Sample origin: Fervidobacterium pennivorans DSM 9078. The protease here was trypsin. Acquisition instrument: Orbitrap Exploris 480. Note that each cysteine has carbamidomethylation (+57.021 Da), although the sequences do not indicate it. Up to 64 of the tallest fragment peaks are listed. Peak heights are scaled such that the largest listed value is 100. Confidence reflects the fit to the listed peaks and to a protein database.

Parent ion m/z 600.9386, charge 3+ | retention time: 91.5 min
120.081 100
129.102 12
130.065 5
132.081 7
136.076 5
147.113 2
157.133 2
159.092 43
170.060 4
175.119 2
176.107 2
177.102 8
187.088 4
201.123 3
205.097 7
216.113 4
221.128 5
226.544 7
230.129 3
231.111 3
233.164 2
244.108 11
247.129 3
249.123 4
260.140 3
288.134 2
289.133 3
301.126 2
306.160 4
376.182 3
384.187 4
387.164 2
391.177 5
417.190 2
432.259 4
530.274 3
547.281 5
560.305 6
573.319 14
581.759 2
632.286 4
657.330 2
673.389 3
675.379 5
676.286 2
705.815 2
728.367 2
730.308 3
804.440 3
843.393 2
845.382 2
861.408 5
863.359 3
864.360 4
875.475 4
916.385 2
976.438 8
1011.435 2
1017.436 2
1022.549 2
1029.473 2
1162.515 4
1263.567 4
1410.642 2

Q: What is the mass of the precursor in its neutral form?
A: 1799.794 Da = 3 × (m/z − 1.00728).

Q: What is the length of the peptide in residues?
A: 14 residues.

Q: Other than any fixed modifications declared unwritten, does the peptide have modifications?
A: No, none to report.

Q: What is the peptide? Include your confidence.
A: FGWFTWDGKEYHLD
Estimated probability: 0.99
Other contenders: none in contention

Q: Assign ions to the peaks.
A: 247.129 -> y(2), 384.187 -> y(3), 676.286 -> y(5), 861.408 -> y(7), 976.438 -> y(8), 1162.515 -> y(9), 581.759 -> y(9)++, 1263.567 -> y(10), 632.286 -> y(10)++, 1410.642 -> y(11), 705.815 -> y(11)++, 205.097 -> b(2), 391.177 -> b(3), 843.393 -> y(7)-H2O, 187.088 -> b(2)-H2O, 177.102 -> a(2), 216.113 -> internal GW-CO, 221.128 -> internal FT-CO, 231.111 -> internal FT-H2O, 244.108 -> internal GW, 249.123 -> internal FT, 260.140 -> internal TW-CO, 288.134 -> internal TW, 120.081 -> immonium F, 136.076 -> immonium Y, 159.092 -> immonium W

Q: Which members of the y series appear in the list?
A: y2, y3, y5, y7, y8, y9, y10 and y11.